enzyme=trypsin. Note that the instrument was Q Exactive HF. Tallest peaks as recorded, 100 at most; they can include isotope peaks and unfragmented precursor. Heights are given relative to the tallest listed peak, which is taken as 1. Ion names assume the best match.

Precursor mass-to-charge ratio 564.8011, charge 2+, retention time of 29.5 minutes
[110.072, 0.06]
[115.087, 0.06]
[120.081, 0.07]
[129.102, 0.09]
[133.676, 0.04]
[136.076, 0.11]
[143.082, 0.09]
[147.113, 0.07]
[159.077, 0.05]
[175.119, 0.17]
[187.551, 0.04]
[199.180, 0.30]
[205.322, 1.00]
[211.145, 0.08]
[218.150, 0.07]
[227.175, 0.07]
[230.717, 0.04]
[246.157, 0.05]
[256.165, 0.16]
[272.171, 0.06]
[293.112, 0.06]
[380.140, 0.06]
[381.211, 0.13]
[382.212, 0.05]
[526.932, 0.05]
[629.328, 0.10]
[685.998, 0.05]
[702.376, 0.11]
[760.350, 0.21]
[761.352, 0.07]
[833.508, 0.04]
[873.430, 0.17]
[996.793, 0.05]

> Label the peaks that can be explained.
147.113 = y1, 218.150 = y2, 381.211 = y3, 760.350 = y6, 873.430 = y7, 143.082 = b2, 256.165 = b3, 129.102 = y1-H2O, 115.087 = a2, 136.076 = imm Y, 382.212 = y3 iso1, 761.352 = y6 iso1

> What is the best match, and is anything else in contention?
AAILSYEYAK
Est. probability: 99%

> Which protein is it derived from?
Glutamate--tRNA ligase (gltX, Q8U064), residues 120 to 129.

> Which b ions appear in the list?
b2 and b3.

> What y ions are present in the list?
y1, y2, y3, y6 and y7.